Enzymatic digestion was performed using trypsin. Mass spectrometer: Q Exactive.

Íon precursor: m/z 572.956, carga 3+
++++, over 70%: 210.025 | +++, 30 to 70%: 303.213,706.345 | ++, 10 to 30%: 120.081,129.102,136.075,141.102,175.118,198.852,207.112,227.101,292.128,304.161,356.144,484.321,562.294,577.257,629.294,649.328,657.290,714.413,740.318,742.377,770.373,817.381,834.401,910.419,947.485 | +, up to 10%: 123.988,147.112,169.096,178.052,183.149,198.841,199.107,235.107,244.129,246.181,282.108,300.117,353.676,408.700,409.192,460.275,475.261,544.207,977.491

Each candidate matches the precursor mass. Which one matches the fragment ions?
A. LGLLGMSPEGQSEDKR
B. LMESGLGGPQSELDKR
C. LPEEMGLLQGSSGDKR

The answer is C. How many b and y ions does each candidate match? 2 for A, 2 for B and 11 for C.

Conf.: secure
Peak labels:
  175.118 y1
  183.149 a2
  303.213 y2
  353.676 y7(2+)
  356.144 internal PEE
  408.700 y8-H2O(2+)
  409.192 y8-NH3(2+)
  475.261 y4
  544.207 internal PEEMG
  562.294 y5
  629.294 a6
  649.328 y6
  657.290 b6
  706.345 y7
  742.377 a7
  770.373 b7
  817.381 y8-NH3
  834.401 y8
  947.485 y9